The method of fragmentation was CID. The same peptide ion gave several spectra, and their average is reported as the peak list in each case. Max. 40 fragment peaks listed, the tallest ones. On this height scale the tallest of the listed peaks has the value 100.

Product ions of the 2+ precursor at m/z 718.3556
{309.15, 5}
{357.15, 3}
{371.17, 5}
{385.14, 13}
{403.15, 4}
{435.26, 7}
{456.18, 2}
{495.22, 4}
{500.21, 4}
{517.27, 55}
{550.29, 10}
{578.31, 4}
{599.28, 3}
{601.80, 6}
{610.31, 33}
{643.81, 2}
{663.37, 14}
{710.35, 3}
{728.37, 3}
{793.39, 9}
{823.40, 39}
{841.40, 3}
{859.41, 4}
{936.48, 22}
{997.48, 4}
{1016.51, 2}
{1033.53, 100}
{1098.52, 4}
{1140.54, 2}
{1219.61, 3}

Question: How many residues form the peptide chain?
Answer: 11 residues in total.

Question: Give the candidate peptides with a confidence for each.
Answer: DTWPLC[Carbamidomethyl]IDFLR (firm, 99%)

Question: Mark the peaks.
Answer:
m/z 1033.53: y(8)
m/z 517.27: y(8)++
m/z 823.40: y(6)
m/z 610.31: y(9)++
m/z 936.48: y(7)
m/z 663.37: y(5)
m/z 385.14: b(3)-H2O
m/z 550.29: y(4)
m/z 435.26: y(3)
m/z 601.80: y(9)-NH3++
m/z 371.17: internal PLC[Carbamidomethyl]
m/z 500.21: b(4)
m/z 403.15: b(3)
m/z 1219.61: y(9)
m/z 599.28: internal PLC[Carbamidomethyl]ID
m/z 1016.51: y(8)-NH3

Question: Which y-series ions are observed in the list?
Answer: y3, y4, y5, y6, y7, y8 and y9.

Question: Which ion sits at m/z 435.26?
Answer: m/z 435.26 is due to y(3), that is, the last 3 residues (FLR), charge 1+.

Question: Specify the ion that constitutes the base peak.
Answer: The peak at m/z 1033.53 comes from y(8), that is, the last 8 residues (PLCIDFLR), charge 1+.

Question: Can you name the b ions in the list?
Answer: b3 and b4.